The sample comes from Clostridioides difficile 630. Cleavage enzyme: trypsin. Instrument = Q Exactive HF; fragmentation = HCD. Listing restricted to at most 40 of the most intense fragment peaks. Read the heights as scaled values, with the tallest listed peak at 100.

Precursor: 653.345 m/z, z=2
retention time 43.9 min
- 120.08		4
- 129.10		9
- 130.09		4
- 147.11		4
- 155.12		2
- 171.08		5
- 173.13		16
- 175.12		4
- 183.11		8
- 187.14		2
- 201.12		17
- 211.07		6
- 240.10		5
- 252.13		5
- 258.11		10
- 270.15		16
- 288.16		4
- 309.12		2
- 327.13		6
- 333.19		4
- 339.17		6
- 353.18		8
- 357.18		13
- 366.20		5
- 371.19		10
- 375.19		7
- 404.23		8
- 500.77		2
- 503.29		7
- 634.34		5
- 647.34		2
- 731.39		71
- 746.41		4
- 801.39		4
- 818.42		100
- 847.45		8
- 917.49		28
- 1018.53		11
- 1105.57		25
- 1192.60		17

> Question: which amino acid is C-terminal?
Arginine (R)

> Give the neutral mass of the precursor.
First m/z − 1.00728, then × 2: 1304.675 Da.

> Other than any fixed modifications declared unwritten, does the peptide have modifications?
None.

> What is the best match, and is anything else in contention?
* ISSTVSPMVATGR - 0.99

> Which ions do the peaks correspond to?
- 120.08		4 ?
- 129.10		9 ?
- 130.09		4 ?
- 147.11		4 ?
- 155.12		2 ?
- 171.08		5 ?
- 173.13		16 a2
- 175.12		4 y1
- 183.11		8 b2-H2O
- 187.14		2 ?
- 201.12		17 b2
- 211.07		6 ?
- 240.10		5 ?
- 252.13		5 ?
- 258.11		10 ?
- 270.15		16 b3-H2O
- 288.16		4 b3
- 309.12		2 ?
- 327.13		6 ?
- 333.19		4 y3
- 339.17		6 ?
- 353.18		8 ?
- 357.18		13 ?
- 366.20		5 y7 2+
- 371.19		10 b4-H2O
- 375.19		7 SSTV internal
- 404.23		8 y4
- 500.77		2 y10-H2O 2+
- 503.29		7 y5
- 634.34		5 y6
- 647.34		2 ?
- 731.39		71 y7
- 746.41		4 ?
- 801.39		4 y8-NH3
- 818.42		100 y8
- 847.45		8 ?
- 917.49		28 y9
- 1018.53		11 y10
- 1105.57		25 y11
- 1192.60		17 y12

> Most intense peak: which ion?
Assignment for m/z 818.42: y8, i.e. the last 8 residues (SPMVATGR), charge 1+.

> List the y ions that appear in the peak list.
y1, y3, y4, y5, y6, y7, y8, y9, y10, y11 and y12.